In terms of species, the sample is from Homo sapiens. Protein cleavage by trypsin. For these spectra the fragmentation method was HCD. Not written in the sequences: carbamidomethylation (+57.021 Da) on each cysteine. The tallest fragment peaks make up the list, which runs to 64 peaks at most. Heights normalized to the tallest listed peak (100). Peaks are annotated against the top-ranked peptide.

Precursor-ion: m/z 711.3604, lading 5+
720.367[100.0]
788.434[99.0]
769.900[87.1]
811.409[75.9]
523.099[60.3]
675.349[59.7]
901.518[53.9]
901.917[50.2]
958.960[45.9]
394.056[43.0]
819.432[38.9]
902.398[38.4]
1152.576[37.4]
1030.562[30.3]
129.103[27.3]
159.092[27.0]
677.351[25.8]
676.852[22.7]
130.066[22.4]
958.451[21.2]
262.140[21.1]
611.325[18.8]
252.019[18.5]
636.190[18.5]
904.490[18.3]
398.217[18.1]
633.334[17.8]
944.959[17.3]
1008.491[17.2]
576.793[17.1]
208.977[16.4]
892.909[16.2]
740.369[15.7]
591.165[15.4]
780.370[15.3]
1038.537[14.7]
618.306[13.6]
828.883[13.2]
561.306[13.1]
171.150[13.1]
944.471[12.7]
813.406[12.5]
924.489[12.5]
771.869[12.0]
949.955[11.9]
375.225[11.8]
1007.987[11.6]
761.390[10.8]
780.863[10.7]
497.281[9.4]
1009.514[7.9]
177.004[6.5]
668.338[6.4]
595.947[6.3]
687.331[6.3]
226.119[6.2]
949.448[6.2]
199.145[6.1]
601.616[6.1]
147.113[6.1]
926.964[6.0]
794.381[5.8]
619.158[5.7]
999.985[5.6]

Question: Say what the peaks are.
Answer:
147.113	y_1
398.217	y_3
497.281	y_4
611.325	y_5
740.369	y_6
811.409	y_7
924.489	y_8
1038.537	y_9
1152.576	y_10
576.793	y_10^2
633.334	y_11^2
676.852	y_12^2
720.367	y_13^2
769.900	y_14^2
819.432	y_15^2
904.490	y_17^2
618.306	b_5
780.370	b_13^2
901.917	b_15^2
601.616	b_15^3
958.451	b_16^2
1007.987	b_17^2
129.103	y_1-H2O
794.381	y_7-NH3
668.338	y_12-NH3^2
761.390	y_14-NH3^2
226.119	b_2-NH3
892.909	b_15-H2O^2
949.448	b_16-H2O^2
949.955	b_16-NH3^2
171.150	int VV-CO
199.145	int VV
159.092	W immonium
677.351	y_12^2+i
958.960	b_16^2+i
1008.491	b_17^2+i

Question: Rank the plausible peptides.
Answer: KNPMFKFETTM[+15.9949]TSWGLVVSSINNIAENVNHK [0.95]; alternatively KNPM[+15.9949]FKFETTMTSWGLVVSSINNIAENVNHK [0.05]
The doubt is over which residue is modified.

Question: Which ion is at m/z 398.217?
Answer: m/z 398.217 is due to y_3, that is, the last 3 residues (NHK), charge 1+.

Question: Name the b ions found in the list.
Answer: b5, b13, b15, b16 and b17.